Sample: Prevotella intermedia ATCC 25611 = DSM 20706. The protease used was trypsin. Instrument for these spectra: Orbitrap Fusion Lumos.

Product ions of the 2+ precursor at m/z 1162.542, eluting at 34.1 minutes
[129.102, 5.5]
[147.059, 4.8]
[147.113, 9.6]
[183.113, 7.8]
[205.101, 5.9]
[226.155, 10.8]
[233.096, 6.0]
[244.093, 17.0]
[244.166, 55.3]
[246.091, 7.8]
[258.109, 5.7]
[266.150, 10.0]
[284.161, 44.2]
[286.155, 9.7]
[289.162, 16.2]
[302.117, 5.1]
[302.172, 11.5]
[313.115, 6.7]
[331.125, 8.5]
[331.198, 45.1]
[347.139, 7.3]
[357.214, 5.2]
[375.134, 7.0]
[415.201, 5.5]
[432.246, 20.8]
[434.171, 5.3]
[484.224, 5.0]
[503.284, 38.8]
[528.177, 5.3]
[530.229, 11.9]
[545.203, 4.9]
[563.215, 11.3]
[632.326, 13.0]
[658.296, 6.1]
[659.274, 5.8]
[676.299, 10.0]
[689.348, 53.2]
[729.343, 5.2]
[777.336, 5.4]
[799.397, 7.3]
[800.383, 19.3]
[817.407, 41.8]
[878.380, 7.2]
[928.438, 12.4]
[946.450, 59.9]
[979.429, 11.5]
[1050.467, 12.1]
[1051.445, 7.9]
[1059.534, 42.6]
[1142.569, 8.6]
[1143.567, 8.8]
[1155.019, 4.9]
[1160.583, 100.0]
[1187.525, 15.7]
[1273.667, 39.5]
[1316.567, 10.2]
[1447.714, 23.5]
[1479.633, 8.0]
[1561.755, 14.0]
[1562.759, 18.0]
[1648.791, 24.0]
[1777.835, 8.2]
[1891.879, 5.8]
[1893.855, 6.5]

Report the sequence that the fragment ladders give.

The precursor m/z of 1162.542 at charge 2+ translates to a neutral mass of 2323.069 Da.

Here is the y series, read from the C-terminus and starting from water plus a proton (19.018):
y1 147.113: +128.095 = K
y2 244.166: +97.053 = P
y3 331.198: +87.032 = S
y4 432.246: +101.048 = T
y5 503.284: +71.038 = A
y6 632.326: +129.042 = E
y7 689.348: +57.022 = G
y8 817.407: +128.059 = Q
y9 946.450: +129.043 = E
y10 1059.534: +113.084 = L/I
y11 1160.583: +101.049 = T
y12 1273.667: +113.084 = L/I
y ion 1447.714: +174.047 = perhaps S + S
y ion 1561.755: +114.041 = N
y ion 1648.791: +87.036 = S
y ion 1777.835: +129.044 = E
y ion 1891.879: +114.044 = N
Difference between MH+ and the last y ion: 432.20 = residues not identified by this step

b series from the N-terminal end, starting value H+ (1.007):
b ion 302.172: +301.165 = residues not identified by this step
b ion 676.299: +374.127 = residues not identified by this step

Joining the ladders at b 302.172 and y 1891.879: 131.03 = M

What the steps support is [gap 301.165]MNESN[gap 174.047]LTLEQGEATSPK; they leave the rest open. Mass does not tell L from I, so L stands for either.

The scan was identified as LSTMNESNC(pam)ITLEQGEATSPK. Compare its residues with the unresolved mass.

The gap of 301.165 is LST, calculated 301.164.
The gap of 174.047 is C(pam), calculated 174.046.
Total: 2323.067 Da calculated, 2323.069 Da from the precursor.

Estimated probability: 90%
Assignments: 1160.58 -> y11, 946.45 -> y9, 244.17 -> y2, 689.35 -> y7, 331.20 -> y3, 284.16 -> b3-H2O, 1059.53 -> y10, 817.41 -> y8, 1273.67 -> y12, 503.28 -> y5, 1648.79 -> y15, 1447.71 -> y13, 432.25 -> y4, 800.38 -> y8-NH3, 1562.76 -> y14 iso1, 244.09 -> internal NE, 1561.76 -> y14, 632.33 -> y6, 928.44 -> y9-H2O, 530.23 -> b5-NH3, 302.17 -> b3, 226.16 -> y2-H2O, 676.30 -> b6, 147.11 -> y1, 1143.57 -> y11-H2O iso1, 1142.57 -> y11-H2O, 331.13 -> internal NES, 1777.84 -> y16, 183.11 -> b2-H2O, 246.09 -> internal MN, 347.14 -> internal TMN, 799.40 -> y8-H2O, 375.13 -> internal MNE, 313.12 -> internal NES-H2O, 233.10 -> internal TM, 205.10 -> internal TM-CO, 659.27 -> b6-NH3, 1891.88 -> y17, 258.11 -> internal EQ, 415.20 -> b4-H2O, 129.10 -> y1-H2O, 434.17 -> internal STMN